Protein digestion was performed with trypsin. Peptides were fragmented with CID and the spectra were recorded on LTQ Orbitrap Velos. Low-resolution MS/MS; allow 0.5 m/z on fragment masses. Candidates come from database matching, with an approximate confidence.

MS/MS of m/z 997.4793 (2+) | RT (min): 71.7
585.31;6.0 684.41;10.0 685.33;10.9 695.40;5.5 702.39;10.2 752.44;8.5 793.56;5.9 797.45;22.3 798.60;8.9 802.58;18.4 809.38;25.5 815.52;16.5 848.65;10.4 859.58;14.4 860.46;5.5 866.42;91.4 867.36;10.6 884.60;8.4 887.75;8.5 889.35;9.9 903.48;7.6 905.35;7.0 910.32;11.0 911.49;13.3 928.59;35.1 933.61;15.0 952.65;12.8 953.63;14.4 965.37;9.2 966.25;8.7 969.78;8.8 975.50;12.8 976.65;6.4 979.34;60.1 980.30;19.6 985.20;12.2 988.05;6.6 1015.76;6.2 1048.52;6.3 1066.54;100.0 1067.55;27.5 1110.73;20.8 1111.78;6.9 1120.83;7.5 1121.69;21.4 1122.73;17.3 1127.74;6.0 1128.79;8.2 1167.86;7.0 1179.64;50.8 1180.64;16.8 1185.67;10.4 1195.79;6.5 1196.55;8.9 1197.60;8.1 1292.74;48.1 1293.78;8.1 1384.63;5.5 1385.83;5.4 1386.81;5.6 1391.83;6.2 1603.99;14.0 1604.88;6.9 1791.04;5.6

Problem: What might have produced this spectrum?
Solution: {"EFNPDVIISIGGGSAM(ox)DAGK": 0.99}

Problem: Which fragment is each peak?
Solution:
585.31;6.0[b(5)-H2O] 684.41;10.0[b(6)-H2O] 685.33;10.9[b(6)-NH3] 695.40;5.5[y(7)] 702.39;10.2[b(6)] 752.44;8.5[y(8)] 793.56;5.9[y(17)-H2O++] 797.45;22.3[b(7)-H2O] 798.60;8.9[b(7)-H2O isotope] 802.58;18.4[y(17)++] 809.38;25.5[y(9)] 815.52;16.5[b(7)] 848.65;10.4[unknown] 859.58;14.4[y(18)++] 860.46;5.5[unknown] 866.42;91.4[y(10)] 867.36;10.6[y(10) isotope] 884.60;8.4[unknown] 887.75;8.5[unknown] 889.35;9.9[unknown] 903.48;7.6[unknown] 905.35;7.0[unknown] 910.32;11.0[unknown] 911.49;13.3[b(8)-NH3] 928.59;35.1[b(8)] 933.61;15.0[unknown] 952.65;12.8[unknown] 953.63;14.4[unknown] 965.37;9.2[unknown] 966.25;8.7[unknown] 969.78;8.8[unknown] 975.50;12.8[unknown] 976.65;6.4[unknown] 979.34;60.1[y(11)] 980.30;19.6[y(11) isotope] 985.20;12.2[unknown] 988.05;6.6[unknown] 1015.76;6.2[b(9)] 1048.52;6.3[y(12)-H2O] 1066.54;100.0[y(12)] 1067.55;27.5[y(12) isotope] 1110.73;20.8[b(10)-H2O] 1111.78;6.9[b(10)-H2O isotope] 1120.83;7.5[unknown] 1121.69;21.4[unknown] 1122.73;17.3[unknown] 1127.74;6.0[unknown] 1128.79;8.2[b(10)] 1167.86;7.0[unknown] 1179.64;50.8[y(13)] 1180.64;16.8[y(13) isotope] 1185.67;10.4[b(11)] 1195.79;6.5[unknown] 1196.55;8.9[unknown] 1197.60;8.1[unknown] 1292.74;48.1[y(14)] 1293.78;8.1[y(14) isotope] 1384.63;5.5[unknown] 1385.83;5.4[unknown] 1386.81;5.6[b(14)] 1391.83;6.2[y(15)] 1603.99;14.0[y(17)] 1604.88;6.9[unknown] 1791.04;5.6[b(18)]

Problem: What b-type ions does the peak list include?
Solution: b6, b7, b8, b9, b10, b11, b14 and b18.

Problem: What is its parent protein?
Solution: Aldehyde-alcohol dehydrogenase (adhE1, Q184F6), residues 538 to 557.